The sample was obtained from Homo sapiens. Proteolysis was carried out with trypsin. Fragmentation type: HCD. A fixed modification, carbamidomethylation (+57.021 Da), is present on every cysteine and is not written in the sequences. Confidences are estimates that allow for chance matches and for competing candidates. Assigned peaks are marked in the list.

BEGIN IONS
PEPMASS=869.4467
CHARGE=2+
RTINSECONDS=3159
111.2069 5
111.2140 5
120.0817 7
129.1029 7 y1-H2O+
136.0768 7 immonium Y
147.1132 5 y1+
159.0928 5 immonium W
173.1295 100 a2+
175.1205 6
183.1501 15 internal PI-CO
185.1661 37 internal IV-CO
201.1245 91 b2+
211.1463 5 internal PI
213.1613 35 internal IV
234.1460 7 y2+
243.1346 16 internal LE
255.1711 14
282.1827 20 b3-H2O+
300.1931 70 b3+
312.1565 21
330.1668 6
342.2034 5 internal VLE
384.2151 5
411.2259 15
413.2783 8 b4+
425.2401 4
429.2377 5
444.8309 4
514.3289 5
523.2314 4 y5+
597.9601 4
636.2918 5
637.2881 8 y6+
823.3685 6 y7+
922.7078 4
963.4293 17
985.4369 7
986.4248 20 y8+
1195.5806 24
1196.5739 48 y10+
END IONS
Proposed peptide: SIVLEPIYWNSSN[+0.9840]SK (confidence 75%); SIVLEPIYWN[+0.9840]SSNSK (confidence 20%)
Protein match: Ephrin-B2 (EFNB2, P52799) | Protein positions: 27-41 | Species: Homo sapiens | Observed mass: 1736.879 Da